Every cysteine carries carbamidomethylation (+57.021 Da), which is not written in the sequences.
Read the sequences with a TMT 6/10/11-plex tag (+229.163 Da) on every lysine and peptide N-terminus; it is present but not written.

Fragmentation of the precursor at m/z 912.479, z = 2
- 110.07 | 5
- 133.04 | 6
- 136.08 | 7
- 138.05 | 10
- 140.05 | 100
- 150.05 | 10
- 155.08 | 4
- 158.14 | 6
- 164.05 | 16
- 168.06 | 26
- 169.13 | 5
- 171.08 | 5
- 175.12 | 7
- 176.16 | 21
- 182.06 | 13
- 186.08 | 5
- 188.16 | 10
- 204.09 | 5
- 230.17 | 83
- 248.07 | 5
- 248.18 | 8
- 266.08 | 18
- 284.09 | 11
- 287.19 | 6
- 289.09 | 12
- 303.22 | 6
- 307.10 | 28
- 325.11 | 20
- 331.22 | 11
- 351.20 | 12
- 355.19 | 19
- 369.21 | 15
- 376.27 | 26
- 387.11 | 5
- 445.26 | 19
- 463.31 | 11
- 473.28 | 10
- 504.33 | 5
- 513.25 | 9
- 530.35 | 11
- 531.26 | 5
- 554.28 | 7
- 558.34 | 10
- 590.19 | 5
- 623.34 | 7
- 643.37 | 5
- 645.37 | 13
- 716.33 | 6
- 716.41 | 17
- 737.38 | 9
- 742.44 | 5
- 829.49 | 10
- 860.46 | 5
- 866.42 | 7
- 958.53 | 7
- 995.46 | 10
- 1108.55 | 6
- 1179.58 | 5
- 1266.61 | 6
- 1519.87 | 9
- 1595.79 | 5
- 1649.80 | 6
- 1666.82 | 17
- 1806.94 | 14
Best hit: TNLSAIEENCSK
Conf.: high
Also possible: none in contention
Modified residues: only the fixed ones | Backbone bonds with an ion: 11 of 11 | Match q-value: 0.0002 | Protein: Dynactin subunit 2 (NEMVEDRAFT_v1g242304, A7S251) | Location: 377-388 | Organism: Nematostella vectensis | Measured neutral mass: 1822.943 Da
Explained peaks:
| m/z | ion |
|---|---|
| 376.27 | y1 |
| 463.31 | y2 |
| 623.34 | y3 |
| 737.38 | y4 |
| 866.42 | y5 |
| 995.46 | y6 |
| 1108.55 | y7 |
| 1179.58 | y8 |
| 1266.61 | y9 |
| 331.22 | b1 |
| 445.26 | b2 |
| 558.34 | b3 |
| 645.37 | b4 |
| 716.41 | b5 |
| 829.49 | b6 |
| 958.53 | b7 |
| 303.22 | a1 |
| 530.35 | a3 |
| 133.04 | imm. C(cam) |
| 230.17 | whole tag |

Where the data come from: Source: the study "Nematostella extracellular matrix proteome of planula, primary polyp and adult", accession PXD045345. The sample originates from Nematostella vectensis. Experimental condition: material: decellularized mesoglea (extracellular matrix). Proteins were proteolysed with trypsin. Spectra were acquired on Q Exactive.